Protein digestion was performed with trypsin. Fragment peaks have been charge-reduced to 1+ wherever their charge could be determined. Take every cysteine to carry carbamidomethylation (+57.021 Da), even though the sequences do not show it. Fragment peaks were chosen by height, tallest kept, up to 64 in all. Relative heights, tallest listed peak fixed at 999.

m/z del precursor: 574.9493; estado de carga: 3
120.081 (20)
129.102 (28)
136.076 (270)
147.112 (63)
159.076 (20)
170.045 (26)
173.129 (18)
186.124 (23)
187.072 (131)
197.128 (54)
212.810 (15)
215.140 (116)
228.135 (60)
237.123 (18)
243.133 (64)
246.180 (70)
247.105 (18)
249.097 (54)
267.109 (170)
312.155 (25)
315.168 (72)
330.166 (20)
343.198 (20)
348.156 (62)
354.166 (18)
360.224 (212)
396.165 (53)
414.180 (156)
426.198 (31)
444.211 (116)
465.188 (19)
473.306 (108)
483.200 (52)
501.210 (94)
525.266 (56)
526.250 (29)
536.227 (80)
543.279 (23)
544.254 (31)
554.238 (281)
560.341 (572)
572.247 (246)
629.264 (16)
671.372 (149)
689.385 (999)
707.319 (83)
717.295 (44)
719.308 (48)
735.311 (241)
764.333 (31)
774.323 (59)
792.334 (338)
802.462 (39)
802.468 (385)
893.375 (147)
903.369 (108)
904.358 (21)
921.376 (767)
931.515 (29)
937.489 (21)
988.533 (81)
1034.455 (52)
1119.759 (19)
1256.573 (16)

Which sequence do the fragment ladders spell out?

In neutral form, the 3+ precursor at m/z 574.9493 has a mass of 1721.826 Da.

Here is the y series, read from the C-terminus and starting from water plus a proton (19.018):
y1 147.112: +128.094 = K
y2 246.180: +99.068 = V
y3 360.224: +114.044 = N
y4 473.306: +113.082 = L/I
y5 560.341: +87.035 = S
y6 689.385: +129.044 = E
y7 802.468: +113.083 = L/I
y8 931.515: +129.047 = E
y9 988.533: +57.018 = G
Delta (MH+ - last y): 734.30 = a gap of unknown composition

b series read N-terminus first; origin at a proton (1.007):
b2 267.109: +266.102 = a gap that fits E + H (order open)
b3 414.180: +147.071 = F
b4 501.210: +87.030 = S
b5 572.247: +71.037 = A
b6 735.311: +163.064 = Y
b7 792.334: +57.023 = G
b8 921.376: +129.042 = E
b9 1034.455: +113.079 = L/I

Sequence with mass gaps: {266.102}FSAYGELESLNVK. I and L are not distinguished.

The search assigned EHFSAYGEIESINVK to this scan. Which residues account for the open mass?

266.102: EH, 266.102 by calculation
The peptide's calculated mass is 1721.826 Da.

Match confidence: 99%
Fragment annotation: 147.11 = y1 | 246.18 = y2 | 360.22 = y3 | 473.31 = y4 | 560.34 = y5 | 689.39 = y6 | 802.47 = y7 | 931.52 = y8 | 988.53 = y9 | 267.11 = b2 | 414.18 = b3 | 501.21 = b4 | 572.25 = b5 | 735.31 = b6 | 792.33 = b7 | 921.38 = b8 | 1034.46 = b9 | 129.10 = y1-H2O | 343.20 = y3-NH3 | 671.37 = y6-H2O | 249.10 = b2-H2O | 396.17 = b3-H2O | 483.20 = b4-H2O | 554.24 = b5-H2O | 717.30 = b6-H2O | 774.32 = b7-H2O | 903.37 = b8-H2O | 544.25 = a5 | 707.32 = a6 | 764.33 = a7 | 893.38 = a8 | 159.08 = internal-SA | 187.07 = internal-GE | 215.14 = internal-EI-CO | 228.14 = internal-IN | 243.13 = internal-EI | 312.16 = internal-IES-H2O | 315.17 = internal-SIN | 330.17 = internal-IES | 444.21 = internal-ESIN | 120.08 = F immonium | 136.08 = Y immonium